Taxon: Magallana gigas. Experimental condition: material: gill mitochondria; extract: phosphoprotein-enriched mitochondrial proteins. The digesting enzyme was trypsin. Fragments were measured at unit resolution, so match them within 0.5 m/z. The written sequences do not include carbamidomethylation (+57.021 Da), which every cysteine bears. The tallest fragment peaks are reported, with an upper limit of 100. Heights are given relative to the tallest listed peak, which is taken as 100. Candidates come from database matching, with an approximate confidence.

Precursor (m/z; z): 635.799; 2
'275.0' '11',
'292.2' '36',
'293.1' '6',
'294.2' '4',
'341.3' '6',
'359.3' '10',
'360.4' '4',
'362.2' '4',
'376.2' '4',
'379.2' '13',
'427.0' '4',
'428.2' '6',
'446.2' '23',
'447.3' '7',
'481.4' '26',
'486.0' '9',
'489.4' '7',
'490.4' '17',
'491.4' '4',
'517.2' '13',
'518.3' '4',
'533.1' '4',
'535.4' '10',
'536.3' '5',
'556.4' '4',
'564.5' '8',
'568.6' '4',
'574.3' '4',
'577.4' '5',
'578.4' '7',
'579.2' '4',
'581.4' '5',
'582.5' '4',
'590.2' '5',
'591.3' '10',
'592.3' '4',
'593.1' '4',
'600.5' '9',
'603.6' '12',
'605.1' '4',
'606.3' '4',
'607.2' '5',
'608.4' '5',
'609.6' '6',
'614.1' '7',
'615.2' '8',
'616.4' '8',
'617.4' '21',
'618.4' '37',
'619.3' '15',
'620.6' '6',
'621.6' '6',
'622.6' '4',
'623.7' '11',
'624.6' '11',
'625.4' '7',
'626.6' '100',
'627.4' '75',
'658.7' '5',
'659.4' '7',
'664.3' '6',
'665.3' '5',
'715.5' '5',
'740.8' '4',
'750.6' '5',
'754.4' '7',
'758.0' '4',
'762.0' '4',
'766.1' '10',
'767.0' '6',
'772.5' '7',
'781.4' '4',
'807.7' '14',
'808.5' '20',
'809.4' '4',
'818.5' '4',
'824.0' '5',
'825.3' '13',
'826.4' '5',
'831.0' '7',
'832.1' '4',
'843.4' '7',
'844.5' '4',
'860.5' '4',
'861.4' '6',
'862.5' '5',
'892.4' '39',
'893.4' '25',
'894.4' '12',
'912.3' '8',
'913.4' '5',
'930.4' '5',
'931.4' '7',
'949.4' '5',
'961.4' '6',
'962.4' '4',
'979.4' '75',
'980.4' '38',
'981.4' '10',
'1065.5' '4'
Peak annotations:
m/z 275.0: b2-NH3
m/z 292.2: b2
m/z 359.3: y3
m/z 362.2: b3-NH3
m/z 379.2: b3
m/z 428.2: y4-H2O
m/z 446.2: y4
m/z 447.3: y4 isotope
m/z 490.4: y9(2+)
m/z 517.2: y5
m/z 518.3: y5 isotope
m/z 590.2: b5-NH3
m/z 607.2: b5
m/z 626.6: precursor-H2O(2+)
m/z 664.3: y6
m/z 754.4: b6
m/z 825.3: b7
m/z 826.4: b7 isotope
m/z 892.4: y8
m/z 893.4: y8 isotope
m/z 961.4: y9-H2O
m/z 979.4: y9
m/z 980.4: y9 isotope
Match: YQSPMFASPSR 99%
PTMs: none
Elemental formula: C56H83N15O17S
Calculated monoisotopic mass: 1269.5812 Da
Neutral mass: 1269.583 Da